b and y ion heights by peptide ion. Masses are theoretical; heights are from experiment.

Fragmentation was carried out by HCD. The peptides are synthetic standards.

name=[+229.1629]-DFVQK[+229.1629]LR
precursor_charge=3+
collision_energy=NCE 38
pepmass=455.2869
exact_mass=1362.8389
# mass, rel. int., Ion
538.8289, 1.000, b_5++
175.1190, 0.900, y_1
510.3318, 0.890, y_6++
492.2656, 0.880, b_2
345.1971, 0.650, b_1
591.3340, 0.450, b_3
595.3709, 0.390, b_6++
719.3926, 0.170, b_4
436.7976, 0.100, y_5++
288.2030, 0.090, y_2
387.2634, 0.090, y_4++
773.5195, 0.050, y_4
323.2341, 0.030, y_3++
645.4609, 0.020, y_3
872.5879, 0.020, y_5

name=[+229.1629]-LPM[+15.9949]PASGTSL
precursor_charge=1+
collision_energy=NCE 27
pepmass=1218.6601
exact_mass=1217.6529
# mass, rel. int., Ion
876.4131, 1.000, y_9
632.3250, 0.450, y_7
343.2543, 0.400, b_1
587.3424, 0.280, b_3
842.4644, 0.120, b_6
755.4323, 0.110, b_5
1000.5335, 0.080, b_8
1087.5656, 0.070, b_9
440.3070, 0.050, b_2
899.4858, 0.040, b_7
464.2351, 0.020, y_5
779.3604, 0.020, y_8

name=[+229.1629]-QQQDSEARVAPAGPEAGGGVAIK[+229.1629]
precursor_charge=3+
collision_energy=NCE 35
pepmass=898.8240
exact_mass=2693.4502
# mass, rel. int., Ion
376.2757, 1.000, y_1
983.5496, 0.820, y_19++
897.4526, 0.590, b_15++
729.3729, 0.560, b_4
358.2288, 0.500, b_1
1103.5562, 0.470, b_21++
875.5123, 0.450, y_17++
945.4475, 0.410, b_6
830.5297, 0.370, y_7
901.5668, 0.360, y_8
560.3969, 0.350, y_3
676.8904, 0.330, y_13++
1169.1216, 0.310, y_22++
1160.0981, 0.300, b_22++
1018.5034, 0.270, b_19++
489.3598, 0.260, y_2
1352.7736, 0.260, y_13
486.2874, 0.240, b_2
1068.0376, 0.240, b_20++
1184.6836, 0.230, y_11
671.8492, 0.200, b_10++
755.8942, 0.200, b_12++
1105.0924, 0.200, y_21++
773.5082, 0.190, y_6
1271.6542, 0.180, b_9
614.3459, 0.170, b_3
1127.6622, 0.170, y_10
716.4868, 0.160, y_5
330.2363, 0.140, y_4++
784.4050, 0.140, b_13++

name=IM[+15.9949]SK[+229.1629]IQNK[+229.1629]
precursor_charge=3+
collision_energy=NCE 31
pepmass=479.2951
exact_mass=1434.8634
# mass, rel. int., Ion
588.3793, 1.000, y_6++
490.3187, 0.520, y_2
618.3773, 0.430, y_3
353.2120, 0.330, b_4++
376.2757, 0.160, y_1
661.8970, 0.160, y_7++
731.4613, 0.150, y_4
544.8632, 0.130, y_5++
261.1267, 0.120, b_2
409.7540, 0.070, b_5++
705.4167, 0.060, b_4
348.1588, 0.030, b_3
473.7833, 0.030, b_6++
309.6923, 0.020, y_3++
818.5007, 0.020, b_5
366.2343, 0.010, y_4++